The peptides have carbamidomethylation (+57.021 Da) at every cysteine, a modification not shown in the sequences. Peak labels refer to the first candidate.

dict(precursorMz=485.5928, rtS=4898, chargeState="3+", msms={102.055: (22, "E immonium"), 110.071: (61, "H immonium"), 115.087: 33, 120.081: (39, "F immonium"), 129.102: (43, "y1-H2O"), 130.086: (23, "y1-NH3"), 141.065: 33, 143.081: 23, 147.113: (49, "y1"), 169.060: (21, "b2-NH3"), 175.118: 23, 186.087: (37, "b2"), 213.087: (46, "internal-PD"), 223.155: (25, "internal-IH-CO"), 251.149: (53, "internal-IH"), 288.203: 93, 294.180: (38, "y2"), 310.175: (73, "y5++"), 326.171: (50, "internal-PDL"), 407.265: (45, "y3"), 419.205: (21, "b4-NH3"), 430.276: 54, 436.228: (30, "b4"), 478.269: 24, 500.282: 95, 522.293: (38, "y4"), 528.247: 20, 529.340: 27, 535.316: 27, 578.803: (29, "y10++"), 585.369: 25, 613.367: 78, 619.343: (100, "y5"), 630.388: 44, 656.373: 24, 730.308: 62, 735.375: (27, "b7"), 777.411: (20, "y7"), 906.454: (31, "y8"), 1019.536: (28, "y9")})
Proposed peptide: ANIHIEGTPDLFK
Assignment confidence: high, 99%
Molecular formula: C66H103N17O20
Theoretical neutral mass: 1453.7565 Da
Mass error: +0.0 ppm
Backbone bonds with an ion: 11 of 12
From protein: GMP synthase [glutamine-hydrolyzing] (guaA, A0ABN3Z535)
Position in protein: 110-122
Taxon: Bacillus atrophaeus
Residues the ladder does not order: A1-N2

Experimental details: Taxon: Bacillus atrophaeus ATCC 9372. The sample: strain: ATCC 9372; material: spores; extract: SDS-PAGE single band, trypsin digest. Peptides were produced with trypsin as the protease. The mass spectrometer was Q Exactive HF.